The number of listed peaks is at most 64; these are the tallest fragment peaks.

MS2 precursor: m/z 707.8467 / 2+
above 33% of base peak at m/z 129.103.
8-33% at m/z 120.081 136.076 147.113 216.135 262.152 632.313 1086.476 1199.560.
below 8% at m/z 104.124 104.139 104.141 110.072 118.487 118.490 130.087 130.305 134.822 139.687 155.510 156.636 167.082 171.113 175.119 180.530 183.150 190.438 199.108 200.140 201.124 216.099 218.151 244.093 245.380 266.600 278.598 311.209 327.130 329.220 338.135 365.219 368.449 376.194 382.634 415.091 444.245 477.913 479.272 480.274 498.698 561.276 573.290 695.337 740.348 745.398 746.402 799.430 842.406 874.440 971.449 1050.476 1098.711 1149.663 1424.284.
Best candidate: SKLDEFTNDFAK (0.99)
Formula: C63H95N15O22; Calculated mass: 1413.6776 Da; Precursor error: +0.9 ppm; Bonds covered: 8 of 11; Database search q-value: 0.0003; Source protein: E3 ubiquitin-protein ligase RBBP6 (Rbbp6, P97868); Position in protein: 657-668; Organism: Mus musculus; Precursor neutral mass: 1413.679 Da; Stretches of unproven order: S1-K2, T7-D9
Fragment assignments: 129.103 (y1-H2O+), 216.135 (b2+), 1086.476 (y9+), 1199.560 (y10+), 120.081 (Imm-F), 147.113 (y1+), 200.140 (y2-H2O+), 130.087 (y1-NH3+), 201.124 (y2-NH3+), 329.220 (b3+), 218.151 (y2+), 311.209 (b3-H2O+), 842.406 (y7+), 971.449 (y8+), 1050.476 (b9+), 695.337 (y6+), 365.219 (y3+), 573.290 (b5+), 444.245 (b4+), 199.108 (b2-NH3+)

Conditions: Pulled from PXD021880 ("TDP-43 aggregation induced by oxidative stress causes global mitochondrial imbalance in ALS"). Sample: Mus musculus. Enzyme: trypsin. The instrument in this experiment was Q Exactive HF. The software merged each recognised isotope cluster into one peak at charge 1.